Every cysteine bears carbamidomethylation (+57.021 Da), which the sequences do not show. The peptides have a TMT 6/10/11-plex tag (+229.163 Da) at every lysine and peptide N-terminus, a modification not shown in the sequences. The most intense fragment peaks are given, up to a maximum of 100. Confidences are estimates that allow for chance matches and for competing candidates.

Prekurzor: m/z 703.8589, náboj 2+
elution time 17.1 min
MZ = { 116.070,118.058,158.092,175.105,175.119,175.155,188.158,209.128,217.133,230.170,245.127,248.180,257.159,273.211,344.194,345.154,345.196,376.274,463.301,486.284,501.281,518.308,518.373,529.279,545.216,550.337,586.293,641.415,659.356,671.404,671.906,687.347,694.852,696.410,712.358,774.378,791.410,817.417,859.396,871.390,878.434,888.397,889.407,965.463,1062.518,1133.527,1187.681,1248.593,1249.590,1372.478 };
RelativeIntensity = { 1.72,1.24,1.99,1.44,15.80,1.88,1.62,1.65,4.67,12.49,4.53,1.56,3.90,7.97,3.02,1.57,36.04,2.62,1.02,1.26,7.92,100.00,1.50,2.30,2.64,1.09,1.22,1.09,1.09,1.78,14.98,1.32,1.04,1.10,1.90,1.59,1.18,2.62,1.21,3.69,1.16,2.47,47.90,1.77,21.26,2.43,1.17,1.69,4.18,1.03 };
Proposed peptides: {"DPSGTSDPFVR": "99%"}
Modified residues: only the fixed ones; Monoisotopic mass: 1405.7040 Da; Share of listed intensity explained: 81%; Bonds covered: 8 of 10; Observed mass: 1405.703 Da
Marked peaks: y1-NH3 158.092, y1 175.119, int PF-CO 217.133, tag ion 230.170, int PF 245.127, y2-NH3 257.159, int PFV 344.194, b1 345.196, a3 501.281, y4 518.308, b3 529.279, int PSGTSD 545.216, a5 659.356, b5 687.347, precursor-H2O^2 694.852, b6 774.378, b7-H2O 871.390, y8 878.434, b7 889.407, y9 965.463, y10 1062.518, b9 1133.527

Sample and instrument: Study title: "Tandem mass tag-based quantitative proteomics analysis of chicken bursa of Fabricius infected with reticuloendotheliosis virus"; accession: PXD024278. The sample is from Gallus gallus. Digestion: trypsin. Instrument = Q Exactive Plus; fragmentation = HCD.